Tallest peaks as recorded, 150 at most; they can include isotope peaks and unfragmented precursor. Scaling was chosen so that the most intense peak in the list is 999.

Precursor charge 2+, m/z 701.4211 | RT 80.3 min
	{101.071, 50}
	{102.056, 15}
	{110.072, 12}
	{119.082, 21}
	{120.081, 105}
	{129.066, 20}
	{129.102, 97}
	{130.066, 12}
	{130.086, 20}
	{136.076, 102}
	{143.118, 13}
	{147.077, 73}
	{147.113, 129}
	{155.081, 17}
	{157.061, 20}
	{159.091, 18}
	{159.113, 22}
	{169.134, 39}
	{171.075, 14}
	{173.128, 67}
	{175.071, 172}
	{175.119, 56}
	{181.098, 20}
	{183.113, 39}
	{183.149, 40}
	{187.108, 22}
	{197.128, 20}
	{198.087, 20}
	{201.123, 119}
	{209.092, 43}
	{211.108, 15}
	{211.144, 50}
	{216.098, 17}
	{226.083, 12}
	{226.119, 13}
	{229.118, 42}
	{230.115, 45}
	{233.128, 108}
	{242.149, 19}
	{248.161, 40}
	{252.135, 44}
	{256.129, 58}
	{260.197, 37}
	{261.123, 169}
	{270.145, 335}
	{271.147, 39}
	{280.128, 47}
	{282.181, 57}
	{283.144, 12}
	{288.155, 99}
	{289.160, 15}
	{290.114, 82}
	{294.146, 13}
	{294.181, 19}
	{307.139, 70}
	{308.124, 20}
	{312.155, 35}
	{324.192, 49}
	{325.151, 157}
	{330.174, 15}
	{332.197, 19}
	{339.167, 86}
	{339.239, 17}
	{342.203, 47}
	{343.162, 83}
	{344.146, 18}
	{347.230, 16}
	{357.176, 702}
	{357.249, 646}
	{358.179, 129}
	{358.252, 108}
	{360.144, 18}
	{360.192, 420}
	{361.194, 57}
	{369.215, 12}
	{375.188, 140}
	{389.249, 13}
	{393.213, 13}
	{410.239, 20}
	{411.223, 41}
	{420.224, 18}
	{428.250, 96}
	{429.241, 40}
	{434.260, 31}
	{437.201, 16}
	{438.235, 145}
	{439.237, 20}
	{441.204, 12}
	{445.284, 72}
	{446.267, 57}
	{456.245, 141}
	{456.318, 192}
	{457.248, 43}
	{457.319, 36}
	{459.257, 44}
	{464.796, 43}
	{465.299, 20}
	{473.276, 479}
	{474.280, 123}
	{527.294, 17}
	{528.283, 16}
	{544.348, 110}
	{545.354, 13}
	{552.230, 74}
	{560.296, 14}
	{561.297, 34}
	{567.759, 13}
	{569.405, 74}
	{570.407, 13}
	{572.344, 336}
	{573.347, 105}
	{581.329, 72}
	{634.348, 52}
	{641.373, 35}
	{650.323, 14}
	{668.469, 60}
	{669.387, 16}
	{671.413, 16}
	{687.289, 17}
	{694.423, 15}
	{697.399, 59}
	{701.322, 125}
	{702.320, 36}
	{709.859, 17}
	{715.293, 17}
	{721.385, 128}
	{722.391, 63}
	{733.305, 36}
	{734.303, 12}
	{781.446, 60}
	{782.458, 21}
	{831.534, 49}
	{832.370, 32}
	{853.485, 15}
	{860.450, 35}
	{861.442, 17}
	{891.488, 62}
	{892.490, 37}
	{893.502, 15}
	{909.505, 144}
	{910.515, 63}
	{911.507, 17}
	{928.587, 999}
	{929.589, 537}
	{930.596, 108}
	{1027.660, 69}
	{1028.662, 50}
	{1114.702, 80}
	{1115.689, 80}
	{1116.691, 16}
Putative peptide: SSLSVPYVIVPLK
P(correct): 99%
Mods: none; Monoisotopic mass: 1400.8279 Da; Matched intensity: 66%; Bonds covered: 11 of 12; Organism: Homo sapiens; Precursor neutral mass: 1400.828 Da; Order not shown by the fragments: none
Ions assigned: 928.59 y8; 357.18 b4-H2O; 357.25 y3; 929.59 y8 iso1; 473.28 internal PYVI; 360.19 internal VPY; 572.34 internal PYVIV; 270.15 b3-H2O; 456.32 y4; 175.07 b2; 261.12 internal PY; 456.25 b5-H2O; 375.19 b4; 147.11 y1; 358.18 b4-H2O iso1; 474.28 internal PYVI iso1; 201.12 internal SL; 233.13 internal PY-CO; 930.60 y8 iso2; 358.25 y3 iso1; 573.35 internal PYVIV iso1; 136.08 Imm-Y; 288.16 b3; 129.10 y1-H2O; 569.41 y5; 147.08 a2; 1027.66 y9; 173.13 internal SL-CO; 668.47 y6; 361.19 internal VPY iso1; 211.14 internal PL; 1028.66 y9 iso1; 831.53 y7; 459.26 internal VPYV; 464.80 y8++; 457.25 b5-H2O iso1; 183.15 internal PL-CO; 169.13 internal VP-CO; 183.11 internal SL-H2O; 271.15 b3-H2O iso1; 260.20 y2; 457.32 y4 iso1; 159.11 internal SV-CO; 187.11 internal SV; 465.30 y8++ iso1; 157.06 b2-H2O; 130.09 y1-NH3; 197.13 internal VP; 339.24 y3-H2O; 289.16 b3 iso1; 570.41 y5 iso1

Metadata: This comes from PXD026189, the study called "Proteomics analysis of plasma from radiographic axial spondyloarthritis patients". Species sampled: Homo sapiens. Recorded for this sample: material: depleted plasma; time: baseline; treatment: none (pre-treatment); clinical group: axial spondyloarthritis, responder. Proteins were digested with trypsin. The instrument was Q Exactive HF.